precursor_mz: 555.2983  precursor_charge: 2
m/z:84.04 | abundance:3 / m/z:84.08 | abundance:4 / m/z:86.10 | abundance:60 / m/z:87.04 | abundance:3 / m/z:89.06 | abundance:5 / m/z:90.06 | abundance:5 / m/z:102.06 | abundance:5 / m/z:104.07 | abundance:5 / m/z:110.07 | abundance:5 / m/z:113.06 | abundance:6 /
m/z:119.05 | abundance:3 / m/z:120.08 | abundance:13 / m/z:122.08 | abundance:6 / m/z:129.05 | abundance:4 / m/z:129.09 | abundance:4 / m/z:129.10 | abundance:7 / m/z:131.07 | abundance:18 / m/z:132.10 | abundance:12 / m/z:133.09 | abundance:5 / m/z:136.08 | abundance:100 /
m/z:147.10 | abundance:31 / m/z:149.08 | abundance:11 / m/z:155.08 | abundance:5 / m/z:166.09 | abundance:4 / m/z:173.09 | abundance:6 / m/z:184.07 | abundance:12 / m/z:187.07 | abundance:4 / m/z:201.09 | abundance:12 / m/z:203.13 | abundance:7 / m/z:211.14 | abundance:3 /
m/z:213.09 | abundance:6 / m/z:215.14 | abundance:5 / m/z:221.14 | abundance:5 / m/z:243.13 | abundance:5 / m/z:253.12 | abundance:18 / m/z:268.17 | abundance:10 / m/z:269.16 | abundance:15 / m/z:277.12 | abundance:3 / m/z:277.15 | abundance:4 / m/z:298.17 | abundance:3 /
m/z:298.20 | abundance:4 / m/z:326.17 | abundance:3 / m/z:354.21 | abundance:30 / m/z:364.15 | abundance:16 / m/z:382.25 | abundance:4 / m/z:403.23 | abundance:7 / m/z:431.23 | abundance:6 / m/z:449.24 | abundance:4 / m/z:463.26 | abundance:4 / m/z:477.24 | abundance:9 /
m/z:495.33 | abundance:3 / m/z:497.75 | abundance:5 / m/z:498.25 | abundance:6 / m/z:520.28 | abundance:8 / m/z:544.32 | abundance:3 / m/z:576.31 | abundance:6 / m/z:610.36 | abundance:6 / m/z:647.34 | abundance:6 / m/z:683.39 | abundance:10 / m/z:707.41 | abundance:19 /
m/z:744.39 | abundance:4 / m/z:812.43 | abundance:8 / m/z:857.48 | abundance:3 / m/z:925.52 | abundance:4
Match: AEYLLGPLYA [99%]
Modifications: none
Formula: C54H80N10O15
Error: +1.4 ppm
Explained intensity: 46%
Backbone bonds with an ion: 8 of 9
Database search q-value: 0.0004
Explained peaks:
m/z:84.04 | abundance:3 | ann:immonium E-H2O / m/z:84.08 | abundance:4 | ann:unassigned / m/z:86.10 | abundance:60 | ann:immonium L/I / m/z:87.04 | abundance:3 | ann:unassigned / m/z:89.06 | abundance:5 | ann:unassigned / m/z:90.06 | abundance:5 | ann:y1 / m/z:102.06 | abundance:5 | ann:immonium E / m/z:104.07 | abundance:5 | ann:unassigned / m/z:110.07 | abundance:5 | ann:unassigned / m/z:113.06 | abundance:6 | ann:unassigned /
m/z:119.05 | abundance:3 | ann:unassigned / m/z:120.08 | abundance:13 | ann:unassigned / m/z:122.08 | abundance:6 | ann:unassigned / m/z:129.05 | abundance:4 | ann:unassigned / m/z:129.09 | abundance:4 | ann:unassigned / m/z:129.10 | abundance:7 | ann:unassigned / m/z:131.07 | abundance:18 | ann:unassigned / m/z:132.10 | abundance:12 | ann:unassigned / m/z:133.09 | abundance:5 | ann:unassigned / m/z:136.08 | abundance:100 | ann:immonium Y /
m/z:147.10 | abundance:31 | ann:unassigned / m/z:149.08 | abundance:11 | ann:unassigned / m/z:155.08 | abundance:5 | ann:internal GP / m/z:166.09 | abundance:4 | ann:unassigned / m/z:173.09 | abundance:6 | ann:a2 / m/z:184.07 | abundance:12 | ann:unassigned / m/z:187.07 | abundance:4 | ann:unassigned / m/z:201.09 | abundance:12 | ann:b2 / m/z:203.13 | abundance:7 | ann:unassigned / m/z:211.14 | abundance:3 | ann:internal PL /
m/z:213.09 | abundance:6 | ann:unassigned / m/z:215.14 | abundance:5 | ann:unassigned / m/z:221.14 | abundance:5 | ann:unassigned / m/z:243.13 | abundance:5 | ann:unassigned / m/z:253.12 | abundance:18 | ann:y2 / m/z:268.17 | abundance:10 | ann:internal LGP / m/z:269.16 | abundance:15 | ann:unassigned / m/z:277.12 | abundance:3 | ann:unassigned / m/z:277.15 | abundance:4 | ann:unassigned / m/z:298.17 | abundance:3 | ann:unassigned /
m/z:298.20 | abundance:4 | ann:unassigned / m/z:326.17 | abundance:3 | ann:unassigned / m/z:354.21 | abundance:30 | ann:unassigned / m/z:364.15 | abundance:16 | ann:b3 / m/z:382.25 | abundance:4 | ann:unassigned / m/z:403.23 | abundance:7 | ann:unassigned / m/z:431.23 | abundance:6 | ann:internal GPLY / m/z:449.24 | abundance:4 | ann:a4 / m/z:463.26 | abundance:4 | ann:y4 / m/z:477.24 | abundance:9 | ann:b4 /
m/z:495.33 | abundance:3 | ann:unassigned / m/z:497.75 | abundance:5 | ann:unassigned / m/z:498.25 | abundance:6 | ann:unassigned / m/z:520.28 | abundance:8 | ann:y5 / m/z:544.32 | abundance:3 | ann:unassigned / m/z:576.31 | abundance:6 | ann:unassigned / m/z:610.36 | abundance:6 | ann:unassigned / m/z:647.34 | abundance:6 | ann:b6 / m/z:683.39 | abundance:10 | ann:unassigned / m/z:707.41 | abundance:19 | ann:unassigned /
m/z:744.39 | abundance:4 | ann:b7 / m/z:812.43 | abundance:8 | ann:unassigned / m/z:857.48 | abundance:3 | ann:b8 / m/z:925.52 | abundance:4 | ann:unassigned

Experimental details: Material from Homo sapiens was analysed. Recorded for this sample: strain: HMy2.C1R transfected with HLA-B*40:02; material: B lymphoblastoid cells; extract: HLA class I-bound peptides (W6/32 immunoaffinity, acid elution). Was there a digestion step? No, the peptides were measured without protease treatment. Precursors were fragmented using HCD; instrument: Q Exactive.